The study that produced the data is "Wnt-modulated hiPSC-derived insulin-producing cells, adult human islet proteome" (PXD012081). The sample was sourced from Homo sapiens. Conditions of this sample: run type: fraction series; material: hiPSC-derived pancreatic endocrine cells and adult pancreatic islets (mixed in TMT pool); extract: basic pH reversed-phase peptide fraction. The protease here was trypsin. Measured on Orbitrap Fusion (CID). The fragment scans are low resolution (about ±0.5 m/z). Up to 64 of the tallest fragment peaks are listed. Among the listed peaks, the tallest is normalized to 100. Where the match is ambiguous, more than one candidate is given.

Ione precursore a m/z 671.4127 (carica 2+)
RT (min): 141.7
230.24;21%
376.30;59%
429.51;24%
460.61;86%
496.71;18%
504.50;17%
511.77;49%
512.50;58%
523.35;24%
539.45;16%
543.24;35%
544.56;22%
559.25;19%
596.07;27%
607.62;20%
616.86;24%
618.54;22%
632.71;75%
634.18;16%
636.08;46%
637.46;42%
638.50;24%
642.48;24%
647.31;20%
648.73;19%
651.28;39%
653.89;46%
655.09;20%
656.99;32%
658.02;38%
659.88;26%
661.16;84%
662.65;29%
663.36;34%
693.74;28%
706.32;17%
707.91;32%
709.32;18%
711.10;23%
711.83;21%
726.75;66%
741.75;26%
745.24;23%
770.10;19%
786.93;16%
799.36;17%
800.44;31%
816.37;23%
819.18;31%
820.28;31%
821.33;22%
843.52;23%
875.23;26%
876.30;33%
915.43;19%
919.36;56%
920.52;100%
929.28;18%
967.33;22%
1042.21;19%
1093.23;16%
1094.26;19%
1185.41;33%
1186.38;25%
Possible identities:
1. [TMT6plex]-ALEYLFK[TMT6plex] [very likely, 90%]
Modifications: a TMT 6/10/11-plex tag on the N-terminus and a TMT 6/10/11-plex tag on K7 | Precursor mass error: -0.1 ppm | Share of listed intensity explained: 11% | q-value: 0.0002 | Source protein: Dedicator of cytokinesis protein 3 (DOCK3, Q8IZD9) | Position in protein: 729-735 | Protein's organism: Homo sapiens | Neutral mass: 1340.811 Da
Identified fragments: y1 = 376.30, y2 = 523.35, y3 = 636.08, y4 = 799.36, b3 = 543.24, b4 = 706.32, b5 = 819.18